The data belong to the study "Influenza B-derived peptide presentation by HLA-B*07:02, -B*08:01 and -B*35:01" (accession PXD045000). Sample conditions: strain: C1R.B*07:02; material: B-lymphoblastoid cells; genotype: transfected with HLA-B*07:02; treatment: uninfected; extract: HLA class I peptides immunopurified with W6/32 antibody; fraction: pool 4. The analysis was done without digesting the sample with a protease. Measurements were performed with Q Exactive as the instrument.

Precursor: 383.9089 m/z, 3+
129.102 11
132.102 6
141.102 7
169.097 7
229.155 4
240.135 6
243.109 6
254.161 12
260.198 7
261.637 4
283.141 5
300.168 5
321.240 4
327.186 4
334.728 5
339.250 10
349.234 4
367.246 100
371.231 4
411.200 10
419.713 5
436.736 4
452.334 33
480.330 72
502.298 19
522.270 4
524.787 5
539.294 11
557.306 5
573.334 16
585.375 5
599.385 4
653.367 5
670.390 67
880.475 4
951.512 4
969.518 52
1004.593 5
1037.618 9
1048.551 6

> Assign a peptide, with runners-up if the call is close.
RPILPANQKL
Chance of being right: 99%
Lower-ranked matches: none

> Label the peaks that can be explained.
367.246 -> b3, 480.330 -> b4, 670.390 -> y6, 452.334 -> a4, 502.298 -> y4, 573.334 -> y5, 254.161 -> b2, 539.294 -> PANQK internal, 411.200 -> PANQ internal, 339.250 -> a3, 141.102 -> PA-CO internal, 169.097 -> PA internal, 260.198 -> y2, 243.109 -> NQ internal, 132.102 -> y1, 653.367 -> y6-NH3, 283.141 -> PAN internal, 349.234 -> b3-H2O, 327.186 -> y6-NH3++, 371.231 -> y3-NH3

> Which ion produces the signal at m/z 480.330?
The ion observed at m/z 480.330 is b4. It represents the first 4 residues (RPIL), charge 1+.

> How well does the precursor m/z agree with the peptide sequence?
That is an error of +1.6 ppm, since the calculated m/z is 383.9083.

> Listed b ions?
b2, b3 and b4.